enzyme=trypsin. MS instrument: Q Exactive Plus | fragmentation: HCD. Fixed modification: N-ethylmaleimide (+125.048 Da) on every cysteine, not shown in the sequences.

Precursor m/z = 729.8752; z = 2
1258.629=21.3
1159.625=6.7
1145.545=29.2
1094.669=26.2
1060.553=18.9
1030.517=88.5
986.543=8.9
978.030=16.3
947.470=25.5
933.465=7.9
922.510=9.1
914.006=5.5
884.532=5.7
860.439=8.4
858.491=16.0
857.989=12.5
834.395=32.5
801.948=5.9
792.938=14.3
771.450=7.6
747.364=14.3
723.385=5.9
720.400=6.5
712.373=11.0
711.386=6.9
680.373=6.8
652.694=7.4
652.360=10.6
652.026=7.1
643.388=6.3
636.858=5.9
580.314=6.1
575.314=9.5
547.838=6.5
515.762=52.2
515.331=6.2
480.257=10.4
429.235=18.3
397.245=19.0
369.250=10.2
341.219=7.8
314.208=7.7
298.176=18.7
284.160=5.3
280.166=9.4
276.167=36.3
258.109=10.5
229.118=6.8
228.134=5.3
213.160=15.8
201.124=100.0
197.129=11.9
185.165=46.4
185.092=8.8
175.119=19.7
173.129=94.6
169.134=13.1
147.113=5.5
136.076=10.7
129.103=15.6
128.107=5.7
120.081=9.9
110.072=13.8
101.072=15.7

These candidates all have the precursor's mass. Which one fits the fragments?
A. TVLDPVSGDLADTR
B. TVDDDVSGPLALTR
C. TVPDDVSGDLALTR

Answer: A, TVLDPVSGDLADTR.

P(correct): 99%
Peak identities: 201.124 b2, 173.129 a2, 1030.517 y10, 515.762 y10++, 185.165 internal-VL-CO, 276.167 y2, 834.395 y8, 1145.545 y11, 1258.629 y12, 175.119 y1, 429.235 b4, 213.160 internal-VL, 747.364 y7, 169.134 internal-PV-CO, 197.129 internal-PV, 575.314 y5, 933.465 y9, 314.208 b3, 229.118 internal-LD, 284.160 internal-PVS